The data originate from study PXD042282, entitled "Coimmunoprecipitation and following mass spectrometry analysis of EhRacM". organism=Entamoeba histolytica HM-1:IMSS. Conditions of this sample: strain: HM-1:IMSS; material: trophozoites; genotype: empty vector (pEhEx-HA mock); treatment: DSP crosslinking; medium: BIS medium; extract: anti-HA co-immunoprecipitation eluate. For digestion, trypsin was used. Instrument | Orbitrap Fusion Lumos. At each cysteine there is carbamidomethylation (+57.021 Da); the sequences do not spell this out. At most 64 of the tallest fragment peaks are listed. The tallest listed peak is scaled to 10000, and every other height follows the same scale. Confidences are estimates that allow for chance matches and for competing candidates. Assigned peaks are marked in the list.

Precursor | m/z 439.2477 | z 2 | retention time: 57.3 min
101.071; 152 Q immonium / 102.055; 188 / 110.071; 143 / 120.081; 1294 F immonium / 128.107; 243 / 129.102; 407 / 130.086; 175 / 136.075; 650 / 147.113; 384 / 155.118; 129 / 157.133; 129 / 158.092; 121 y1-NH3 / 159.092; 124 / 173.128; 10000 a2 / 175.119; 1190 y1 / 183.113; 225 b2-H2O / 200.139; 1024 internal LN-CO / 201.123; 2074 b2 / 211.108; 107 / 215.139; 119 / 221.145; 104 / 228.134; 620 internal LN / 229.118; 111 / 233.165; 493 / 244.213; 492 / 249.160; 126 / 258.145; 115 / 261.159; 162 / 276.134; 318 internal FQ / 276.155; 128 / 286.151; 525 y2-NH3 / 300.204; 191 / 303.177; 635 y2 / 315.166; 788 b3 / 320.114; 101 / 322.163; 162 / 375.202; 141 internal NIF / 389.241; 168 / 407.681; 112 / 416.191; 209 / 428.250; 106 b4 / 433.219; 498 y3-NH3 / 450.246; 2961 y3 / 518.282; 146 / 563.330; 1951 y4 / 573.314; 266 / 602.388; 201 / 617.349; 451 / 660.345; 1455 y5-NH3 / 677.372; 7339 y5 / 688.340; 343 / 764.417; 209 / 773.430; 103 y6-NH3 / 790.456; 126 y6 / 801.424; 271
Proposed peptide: SLNIFQR 99%
Chemical formula: C39H64N12O11 | Calculated mass: 876.4818 Da | Mass error: -1.0 ppm | Share of listed intensity explained: 82% | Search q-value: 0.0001 | Precursor neutral mass: 876.481 Da | Residues whose order the peaks leave open: none
Another precursor seems to contribute: LFVELEK (2+), giving 147.11 = y1, 261.16 = b2, 276.16 = y2, 389.24 = y3, 518.28 = y4, 617.35 = y5, 764.42 = y6